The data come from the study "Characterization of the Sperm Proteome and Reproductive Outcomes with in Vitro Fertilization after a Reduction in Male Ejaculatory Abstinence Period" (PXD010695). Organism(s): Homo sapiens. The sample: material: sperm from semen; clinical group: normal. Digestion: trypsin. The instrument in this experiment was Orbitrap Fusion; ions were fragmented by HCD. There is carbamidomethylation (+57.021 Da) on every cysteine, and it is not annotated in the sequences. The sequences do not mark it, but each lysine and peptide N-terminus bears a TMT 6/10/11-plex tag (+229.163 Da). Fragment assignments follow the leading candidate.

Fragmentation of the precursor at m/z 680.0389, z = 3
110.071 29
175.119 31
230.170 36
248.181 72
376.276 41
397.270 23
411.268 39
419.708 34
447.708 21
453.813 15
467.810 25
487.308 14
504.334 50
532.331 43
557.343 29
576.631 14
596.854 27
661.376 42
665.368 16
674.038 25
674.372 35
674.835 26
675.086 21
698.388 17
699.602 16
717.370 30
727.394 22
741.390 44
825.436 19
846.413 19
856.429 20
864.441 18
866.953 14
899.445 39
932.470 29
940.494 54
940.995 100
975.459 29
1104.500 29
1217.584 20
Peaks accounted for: 175.119 -> y1 | 557.343 -> y5 | 717.370 -> y6 | 846.413 -> y7 | 975.459 -> y8 | 1104.500 -> y9 | 1217.584 -> y10 | 411.268 -> b3 2+ | 467.810 -> b4 2+ | 532.331 -> b5 2+ | 596.854 -> b6 2+ | 661.376 -> b7 2+ | 741.390 -> b8 2+ | 825.436 -> b10 2+ | 866.953 -> b11-H2O 2+ | 674.038 -> precursor-H2O 3+ | 230.170 -> tag ion | 674.372 -> precursor-H2O 3+ 13C
Plausible peptides:
1. KAYLEEECPATLR	0.99
Mods: only the fixed ones | Matched intensity: 44% | Protein: Zinc-alpha-2-glycoprotein (AZGP1, P25311) | Location: 179-191 | Precursor neutral mass: 2037.095 Da